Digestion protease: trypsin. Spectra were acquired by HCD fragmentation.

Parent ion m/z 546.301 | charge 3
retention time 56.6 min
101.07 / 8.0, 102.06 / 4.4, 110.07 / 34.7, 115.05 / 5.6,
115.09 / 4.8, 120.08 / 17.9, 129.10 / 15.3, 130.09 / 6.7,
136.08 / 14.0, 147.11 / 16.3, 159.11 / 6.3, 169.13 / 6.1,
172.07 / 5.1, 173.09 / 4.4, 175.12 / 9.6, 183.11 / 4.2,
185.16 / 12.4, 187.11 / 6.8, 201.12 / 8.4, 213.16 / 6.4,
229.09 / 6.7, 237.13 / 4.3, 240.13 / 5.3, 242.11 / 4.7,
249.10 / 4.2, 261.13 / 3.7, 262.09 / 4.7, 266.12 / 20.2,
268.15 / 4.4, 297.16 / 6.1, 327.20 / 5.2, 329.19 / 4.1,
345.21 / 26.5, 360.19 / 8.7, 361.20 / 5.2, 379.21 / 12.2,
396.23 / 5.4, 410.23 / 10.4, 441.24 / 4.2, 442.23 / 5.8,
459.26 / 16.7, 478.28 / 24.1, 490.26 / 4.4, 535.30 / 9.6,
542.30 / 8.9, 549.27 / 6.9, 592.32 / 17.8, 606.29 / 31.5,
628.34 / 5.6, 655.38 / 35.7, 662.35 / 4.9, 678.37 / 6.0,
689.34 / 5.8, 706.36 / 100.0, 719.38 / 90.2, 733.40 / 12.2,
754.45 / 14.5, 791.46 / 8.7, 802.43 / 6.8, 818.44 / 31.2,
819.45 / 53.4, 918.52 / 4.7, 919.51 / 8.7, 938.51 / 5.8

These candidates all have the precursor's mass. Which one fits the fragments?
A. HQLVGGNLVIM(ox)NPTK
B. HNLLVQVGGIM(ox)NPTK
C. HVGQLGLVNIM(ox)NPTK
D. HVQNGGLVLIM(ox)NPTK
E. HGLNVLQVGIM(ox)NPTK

Answer: A, HQLVGGNLVIM(ox)NPTK. Compare the matched b and y ions: 17 for A, 8 for B, 11 for C, 9 for D and 7 for E.

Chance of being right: 99%
Peaks accounted for: y1 147.11, y3 345.21, y4 459.26, y5 606.29, y6 719.38, y6++ 360.19, y7 818.44, b2 266.12, b3 379.21, b4 478.28, b5 535.30, b5++ 268.15, b6 592.32, b7 706.36, b8 819.45, b8++ 410.23, b9 918.52, y1-H2O 129.10, y1-NH3 130.09, y3-H2O 327.20, y4-H2O 441.24, y4-NH3 442.23, y5-CH4SO 542.30, y6-CH4SO 655.38, y7-CH4SO 754.45, b2-NH3 249.10, b3-H2O 361.20, b7-NH3 689.34, b8-NH3 802.43, a7 678.37, int GG 115.05, int GN 172.07, int LV-CO 185.16, int LV 213.16, int GGN 229.09, int IM(ox) 261.13, int M(ox)N 262.09, imm. Q 101.07, imm. H 110.07